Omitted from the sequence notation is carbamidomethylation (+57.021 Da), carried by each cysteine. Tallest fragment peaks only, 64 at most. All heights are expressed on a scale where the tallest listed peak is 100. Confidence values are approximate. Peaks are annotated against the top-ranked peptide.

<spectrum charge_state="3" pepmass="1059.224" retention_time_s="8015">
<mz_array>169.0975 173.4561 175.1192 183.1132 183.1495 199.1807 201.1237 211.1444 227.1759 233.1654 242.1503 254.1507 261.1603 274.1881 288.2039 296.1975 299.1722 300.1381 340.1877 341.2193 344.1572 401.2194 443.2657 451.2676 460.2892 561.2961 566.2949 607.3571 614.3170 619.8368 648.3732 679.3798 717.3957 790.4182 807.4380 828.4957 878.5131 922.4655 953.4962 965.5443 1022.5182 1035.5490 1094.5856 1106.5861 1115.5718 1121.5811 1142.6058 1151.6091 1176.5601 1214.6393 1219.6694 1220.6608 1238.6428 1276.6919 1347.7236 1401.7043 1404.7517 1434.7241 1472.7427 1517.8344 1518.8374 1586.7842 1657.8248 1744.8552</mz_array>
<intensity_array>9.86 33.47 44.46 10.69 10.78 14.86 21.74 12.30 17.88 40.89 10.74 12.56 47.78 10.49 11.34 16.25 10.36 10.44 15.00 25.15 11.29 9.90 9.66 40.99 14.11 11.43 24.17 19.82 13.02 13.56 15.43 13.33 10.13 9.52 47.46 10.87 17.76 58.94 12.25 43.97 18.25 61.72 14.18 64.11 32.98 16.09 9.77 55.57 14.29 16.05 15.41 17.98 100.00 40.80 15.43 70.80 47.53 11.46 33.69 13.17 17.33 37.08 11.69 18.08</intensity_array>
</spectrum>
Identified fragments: 175.1192: y1 +R | 274.1881: y2 +V | 828.4957: y7 | 1115.5718: y10 +GDD | 1214.6393: y11 +V | 1434.7241: y13 +GY | 227.1759: b2 +IL | 341.2193: b3 +N | 199.1807: a2
Likeliest peptide: ILNVPFAIADATTLTEAGYVGDDVENVLVR - 90%
Mods: none
Monoisotopic mass: 3174.6449 Da
Intensity explained: 12%
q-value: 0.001
Protein match: ATP-dependent Clp protease ATP-binding subunit ClpX (clpX, Q8RHJ9)
Observed mass: 3174.650 Da
Order not shown by the fragments: V4-A17, G18-Y19, G21-D23, V24-L28

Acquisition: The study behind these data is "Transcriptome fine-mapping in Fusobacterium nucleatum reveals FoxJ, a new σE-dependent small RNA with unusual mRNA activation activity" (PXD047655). The sample was taken from Fusobacterium nucleatum subsp. nucleatum ATCC 23726. The protein sample was treated with trypsin for digestion. The spectra come from Orbitrap Fusion, and fragmentation was by HCD.